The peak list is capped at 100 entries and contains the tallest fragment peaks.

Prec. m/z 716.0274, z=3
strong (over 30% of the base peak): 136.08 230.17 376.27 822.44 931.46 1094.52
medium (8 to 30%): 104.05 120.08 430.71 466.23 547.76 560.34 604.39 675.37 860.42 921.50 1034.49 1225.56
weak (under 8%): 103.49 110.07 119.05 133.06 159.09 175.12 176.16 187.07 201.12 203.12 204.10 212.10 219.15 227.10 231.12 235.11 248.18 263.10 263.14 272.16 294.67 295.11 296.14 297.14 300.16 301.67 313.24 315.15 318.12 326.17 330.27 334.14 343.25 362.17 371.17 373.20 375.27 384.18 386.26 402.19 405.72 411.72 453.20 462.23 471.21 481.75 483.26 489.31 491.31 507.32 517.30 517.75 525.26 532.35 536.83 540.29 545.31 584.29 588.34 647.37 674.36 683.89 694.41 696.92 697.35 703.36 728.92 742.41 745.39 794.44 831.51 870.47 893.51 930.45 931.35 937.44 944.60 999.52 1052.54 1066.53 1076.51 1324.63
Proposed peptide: [TMT6plex]-LSDEADAYMVFD[Dehydrated]AMK[TMT6plex] 50%
Observed mass: 2145.060 Da
Peaks accounted for:
- y1, 376.27
- y2, 507.32
- y4, 675.37
- y5, 822.44
- y5 2+, 411.72
- y6, 921.50
- y7, 1052.54
- b1, 343.25
- b3, 545.31
- b4, 674.36
- b5, 745.39
- b6, 860.42
- b7, 931.46
- b8, 1094.52
- b9, 1225.56
- b10, 1324.63
- y2-H2O, 489.31
- y3-H2O, 560.34
- b8-H2O, 1076.51
- a8, 1066.53
- int AD, 187.07
- int MV-CO, 203.12
- int MV, 231.12
- int AY, 235.11
- int YM, 295.11
- Imm-M, 104.05
- Imm-F, 120.08
- Imm-Y, 136.08
- tag ion, 230.17

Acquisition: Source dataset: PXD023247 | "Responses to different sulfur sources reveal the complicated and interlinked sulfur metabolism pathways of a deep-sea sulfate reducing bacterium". Taxon: Oceanidesulfovibrio marinus. Experimental condition: run type: fraction series; strain: CS1; material: cells. Protease used: trypsin. Fragmentation was carried out by HCD, with Q Exactive Plus as the instrument.